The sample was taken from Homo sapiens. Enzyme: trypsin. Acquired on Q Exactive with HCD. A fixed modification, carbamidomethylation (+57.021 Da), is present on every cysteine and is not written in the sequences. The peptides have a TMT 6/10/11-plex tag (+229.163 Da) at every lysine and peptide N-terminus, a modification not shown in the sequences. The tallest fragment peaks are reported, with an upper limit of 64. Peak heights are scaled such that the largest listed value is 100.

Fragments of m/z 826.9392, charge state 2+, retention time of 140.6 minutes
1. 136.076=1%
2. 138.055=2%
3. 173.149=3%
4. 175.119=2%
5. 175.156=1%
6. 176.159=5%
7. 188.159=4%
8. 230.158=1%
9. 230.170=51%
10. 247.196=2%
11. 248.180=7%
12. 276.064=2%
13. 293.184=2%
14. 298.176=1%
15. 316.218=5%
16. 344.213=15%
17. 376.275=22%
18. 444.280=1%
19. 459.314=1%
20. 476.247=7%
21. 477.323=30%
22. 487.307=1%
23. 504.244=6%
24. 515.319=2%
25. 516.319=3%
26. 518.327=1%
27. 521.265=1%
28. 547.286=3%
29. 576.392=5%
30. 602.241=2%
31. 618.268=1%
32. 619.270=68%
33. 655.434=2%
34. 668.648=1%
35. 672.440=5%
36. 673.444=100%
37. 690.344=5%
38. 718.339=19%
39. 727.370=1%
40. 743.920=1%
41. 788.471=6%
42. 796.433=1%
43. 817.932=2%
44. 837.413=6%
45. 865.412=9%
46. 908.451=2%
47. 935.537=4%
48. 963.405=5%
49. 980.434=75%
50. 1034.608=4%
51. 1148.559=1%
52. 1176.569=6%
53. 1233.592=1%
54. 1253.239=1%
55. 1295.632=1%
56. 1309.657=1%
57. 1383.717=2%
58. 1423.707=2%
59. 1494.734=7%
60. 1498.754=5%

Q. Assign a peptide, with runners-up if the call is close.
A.
1. NCDVFDPVTK (very high, 99%)

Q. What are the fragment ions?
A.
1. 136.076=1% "unknown"
2. 138.055=2% "unknown"
3. 173.149=3% "unknown"
4. 175.119=2% "unknown"
5. 175.156=1% "unknown"
6. 176.159=5% "unknown"
7. 188.159=4% "unknown"
8. 230.158=1% "unknown"
9. 230.170=51% "cleaved tag"
10. 247.196=2% "unknown"
11. 248.180=7% "unknown"
12. 276.064=2% "internal CD"
13. 293.184=2% "unknown"
14. 298.176=1% "internal PVT"
15. 316.218=5% "a1"
16. 344.213=15% "b1"
17. 376.275=22% "y1"
18. 444.280=1% "unknown"
19. 459.314=1% "y2-H2O"
20. 476.247=7% "a2"
21. 477.323=30% "y2"
22. 487.307=1% "unknown"
23. 504.244=6% "b2"
24. 515.319=2% "unknown"
25. 516.319=3% "unknown"
26. 518.327=1% "unknown"
27. 521.265=1% "unknown"
28. 547.286=3% "unknown"
29. 576.392=5% "y3"
30. 602.241=2% "b3-NH3"
31. 618.268=1% "unknown"
32. 619.270=68% "b3"
33. 655.434=2% "y4-H2O"
34. 668.648=1% "unknown"
35. 672.440=5% "unknown"
36. 673.444=100% "y4"
37. 690.344=5% "a4"
38. 718.339=19% "b4"
39. 727.370=1% "unknown"
40. 743.920=1% "unknown"
41. 788.471=6% "y5"
42. 796.433=1% "unknown"
43. 817.932=2% "parent-H2O(2+)"
44. 837.413=6% "a5"
45. 865.412=9% "b5"
46. 908.451=2% "unknown"
47. 935.537=4% "y6"
48. 963.405=5% "b6-NH3"
49. 980.434=75% "b6"
50. 1034.608=4% "y7"
51. 1148.559=1% "unknown"
52. 1176.569=6% "unknown"
53. 1233.592=1% "unknown"
54. 1253.239=1% "unknown"
55. 1295.632=1% "unknown"
56. 1309.657=1% "y9"
57. 1383.717=2% "unknown"
58. 1423.707=2% "unknown"
59. 1494.734=7% "unknown"
60. 1498.754=5% "unknown"

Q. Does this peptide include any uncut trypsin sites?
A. Zero missed sites.